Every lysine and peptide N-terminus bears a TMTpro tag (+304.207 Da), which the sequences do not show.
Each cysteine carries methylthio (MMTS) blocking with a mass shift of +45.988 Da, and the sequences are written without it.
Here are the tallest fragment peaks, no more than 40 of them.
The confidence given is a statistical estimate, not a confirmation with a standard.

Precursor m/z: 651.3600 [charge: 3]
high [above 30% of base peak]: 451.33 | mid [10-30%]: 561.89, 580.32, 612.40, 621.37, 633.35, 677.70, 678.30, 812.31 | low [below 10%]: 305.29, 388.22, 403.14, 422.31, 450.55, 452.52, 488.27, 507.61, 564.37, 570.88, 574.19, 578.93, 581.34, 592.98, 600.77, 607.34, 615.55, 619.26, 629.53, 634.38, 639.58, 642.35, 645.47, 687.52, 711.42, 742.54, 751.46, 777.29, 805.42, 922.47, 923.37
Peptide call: SNSLVSTFTMEK
P(correct): 0.99
Modifications: only the fixed ones
Chemical formula: C73[13C]14H144N16[15N]4O27S
Mass error: +0.0 ppm
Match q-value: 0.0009
From protein: Pleckstrin homology domain-containing family A member 1 (PLEKHA1, Q9HB21)
Protein's organism: Homo sapiens
Residues whose order the peaks leave open: S1-V5, S6-F8
Peak labels: y1 (451.33) | y1 13C (452.52) | b8-H2O^2+ (561.89) | b8^2+ (570.88) | y7^2+ (574.19) | y2 (580.32) | y2 13C (581.34) | b9-H2O^2+ (612.40) | b9^2+ (621.37) | prec-H2O^3+ (645.47) | b10-H2O^2+ (677.70) | y3 (711.42) | b11^2+ (751.46) | b5 (805.42) | y4 (812.31)

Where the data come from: The biological source of the sample is Homo sapiens. The sample: strain: neuroblastoma cell line expressing inducible ALK-BirA*; material: cells; extract: streptavidin pull-down of biotinylated proteins. The peptides result from digestion with trypsin. Instrument and fragmentation method: Orbitrap Fusion Lumos, CID. Expect fragment mass errors of up to 0.5 m/z.